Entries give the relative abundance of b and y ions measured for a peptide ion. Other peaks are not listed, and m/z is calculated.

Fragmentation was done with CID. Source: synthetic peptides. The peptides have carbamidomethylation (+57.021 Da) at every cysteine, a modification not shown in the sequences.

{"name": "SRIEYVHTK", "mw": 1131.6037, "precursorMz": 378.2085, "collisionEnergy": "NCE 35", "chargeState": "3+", "masses": [147.113, 193.113, 242.648, 244.140, 248.160, 324.179, 325.169, 357.224, 385.219, 388.701, 443.233, 445.243, 484.288, 486.267, 493.756, 523.293, 647.351, 649.330, 748.399, 776.394], "heights": [5, 24, 27, 34, 27, 54, 12, 40, 56, 1, 42, 31, 57, 100, 37, 2, 29, 76, 25, 2], "ann": ["y1", "y3²⁺", "y4²⁺", "b2", "y2", "y5²⁺", "b5²⁺", "b3", "y3", "y6²⁺", "b7²⁺", "y7²⁺", "y4", "b4", "b8²⁺", "y8²⁺", "y5", "b5", "b6", "y6"]}

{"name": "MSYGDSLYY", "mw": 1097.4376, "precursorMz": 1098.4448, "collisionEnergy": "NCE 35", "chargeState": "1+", "masses": [345.145, 382.143, 439.165, 458.229, 545.261, 554.192, 641.224, 660.288, 717.309, 754.308, 880.372, 917.371, 967.404], "heights": [2, 1, 3, 1, 3, 21, 7, 2, 13, 55, 30, 100, 2], "ann": ["y2", "b3", "b4", "y3", "y4", "b5", "b6", "y5", "y6", "b7", "y7", "b8", "y8"]}

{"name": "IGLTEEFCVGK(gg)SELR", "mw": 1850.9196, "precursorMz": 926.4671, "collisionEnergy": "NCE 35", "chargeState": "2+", "masses": [288.203, 385.245, 417.246, 451.756, 504.278, 514.287, 605.306, 643.330, 669.827, 734.348, 746.416, 784.872, 790.398, 803.437, 841.414, 869.925, 902.505, 950.429, 1049.497, 1062.536, 1106.519, 1209.604, 1338.647, 1348.657, 1435.689, 1467.690, 1564.731, 1568.737, 1677.815], "heights": [6, 2, 5, 2, 28, 3, 2, 5, 2, 3, 18, 22, 7, 100, 11, 23, 30, 3, 13, 52, 3, 44, 25, 18, 4, 11, 4, 2, 6], "ann": ["y2", "b4", "y3", "y7²⁺", "y4", "b5", "y9²⁺", "b6", "y10²⁺", "y11²⁺", "y5", "y12²⁺", "b7", "y6", "y13²⁺", "y14²⁺", "y7", "b8", "b9", "y8", "b10", "y9", "y10", "b11", "b12", "y11", "b13", "y12", "b14"]}

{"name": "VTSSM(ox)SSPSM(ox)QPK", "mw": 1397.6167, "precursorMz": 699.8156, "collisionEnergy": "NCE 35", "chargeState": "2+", "masses": [244.166, 288.155, 372.224, 375.187, 395.692, 512.726, 519.260, 522.223, 556.242, 599.758, 606.292, 609.255, 650.281, 703.344, 790.376, 877.408, 1024.444, 1027.407, 1111.476, 1155.466], "heights": [6, 2, 4, 1, 3, 6, 4, 4, 13, 1, 2, 6, 100, 5, 20, 27, 8, 3, 6, 7], "ann": ["y2", "b3", "y3", "b4", "y7²⁺", "y9²⁺", "y4", "b5", "y10²⁺", "y11²⁺", "y5", "b6", "y12²⁺", "y6", "y7", "y8", "y9", "b10", "y10", "b11"]}

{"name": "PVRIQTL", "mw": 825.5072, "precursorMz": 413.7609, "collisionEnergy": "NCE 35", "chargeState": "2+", "masses": [132.102, 197.128, 233.150, 233.660, 297.690, 315.700, 348.214, 353.230, 361.208, 466.314, 474.292, 594.372, 630.393, 695.420, 729.462], "heights": [11, 12, 54, 5, 39, 2, 100, 22, 5, 14, 3, 99, 49, 39, 13], "ann": ["y1", "b2", "y2", "b4²⁺", "b5²⁺", "y5²⁺", "b6²⁺", "b3", "y3", "b4", "y4", "b5", "y5", "b6", "y6"]}

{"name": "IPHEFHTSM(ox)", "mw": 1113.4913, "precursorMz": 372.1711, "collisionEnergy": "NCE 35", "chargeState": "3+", "masses": [166.053, 211.144, 239.126, 253.085, 319.634, 348.203, 354.133, 381.190, 431.714, 452.685, 475.230, 477.246, 491.192, 501.211], "heights": [14, 6, 2, 3, 1, 4, 8, 3, 3, 11, 41, 3, 2, 100], "ann": ["y1", "b2", "b4²⁺", "y2", "y5²⁺", "b3", "y3", "b6²⁺", "b7²⁺", "y7²⁺", "b8²⁺", "b4", "y4", "y8²⁺"]}

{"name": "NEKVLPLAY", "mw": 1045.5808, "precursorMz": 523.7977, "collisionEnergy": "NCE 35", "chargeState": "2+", "masses": [182.081, 244.093, 253.118, 366.202, 372.188, 397.742, 433.261, 463.255, 471.256, 576.339, 584.340, 675.408, 681.393, 794.477, 803.503, 865.514], "heights": [25, 5, 20, 1, 3, 10, 100, 92, 10, 14, 99, 3, 2, 45, 12, 86], "ann": ["y1", "b2", "y2", "y3", "b3", "b7²⁺", "b8²⁺", "y4", "b4", "y5", "b5", "y6", "b6", "b7", "y7", "b8"]}

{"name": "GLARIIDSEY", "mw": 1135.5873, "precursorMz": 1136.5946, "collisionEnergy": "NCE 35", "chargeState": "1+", "masses": [398.251, 511.335, 624.419, 626.267, 739.351, 826.478, 895.452, 955.521, 966.489], "heights": [4, 2, 4, 1, 100, 6, 1, 26, 1], "ann": ["b4", "b5", "b6", "y5", "y6", "b8", "y7", "b9", "y8"]}

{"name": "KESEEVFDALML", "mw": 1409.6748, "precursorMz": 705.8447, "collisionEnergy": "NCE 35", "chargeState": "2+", "masses": [263.142, 376.226, 447.264, 474.219, 518.235, 562.291, 574.777, 603.262, 640.297, 808.427, 849.399, 937.470, 964.426, 1035.463, 1148.547, 1279.588], "heights": [23, 6, 6, 4, 13, 6, 43, 13, 68, 4, 19, 2, 11, 23, 100, 6], "ann": ["y2", "y3", "y4", "b4", "b9²⁺", "y5", "b10²⁺", "b5", "b11²⁺", "y7", "b7", "y8", "b8", "b9", "b10", "b11"]}